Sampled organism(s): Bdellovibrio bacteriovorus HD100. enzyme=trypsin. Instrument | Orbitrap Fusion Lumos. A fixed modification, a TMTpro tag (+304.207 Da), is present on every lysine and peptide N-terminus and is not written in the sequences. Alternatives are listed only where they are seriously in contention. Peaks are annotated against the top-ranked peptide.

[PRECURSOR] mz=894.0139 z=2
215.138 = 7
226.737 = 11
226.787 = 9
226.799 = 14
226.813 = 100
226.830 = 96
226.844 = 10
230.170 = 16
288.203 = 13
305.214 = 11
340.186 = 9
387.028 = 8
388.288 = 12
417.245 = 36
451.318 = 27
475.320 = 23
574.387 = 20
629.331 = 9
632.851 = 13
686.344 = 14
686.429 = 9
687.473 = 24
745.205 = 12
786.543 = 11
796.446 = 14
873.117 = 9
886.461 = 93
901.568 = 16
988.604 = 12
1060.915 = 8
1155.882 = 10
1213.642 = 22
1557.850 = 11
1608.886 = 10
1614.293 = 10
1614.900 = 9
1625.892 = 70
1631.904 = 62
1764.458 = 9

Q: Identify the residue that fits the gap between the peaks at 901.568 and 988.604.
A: The spacing comes out at 87.036. That corresponds to serine (S), residue mass 87.032.

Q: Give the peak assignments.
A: 288.203: y2 +LR, 417.245: y3 +E, 629.331: y5 +PD, 686.344: y6 +G, 886.461: y8 +SI, 1213.642: y11 +LVD, 475.320: b2 +GL, 574.387: b3 +V, 687.473: b4 +L, 786.543: b5 +V, 901.568: b6 +D, 988.604: b7 +S, 305.214: cleaved tag

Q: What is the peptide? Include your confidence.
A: GLVLVDSIGPDELR
Confidence: near certain, 99%

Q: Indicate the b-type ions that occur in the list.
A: b2, b3, b4, b5, b6 and b7.

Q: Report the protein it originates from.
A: phosphoribosylaminoimidazolesuccinocarboxamide synthase (Bd3007, Q6MIY7), residues 225 to 238.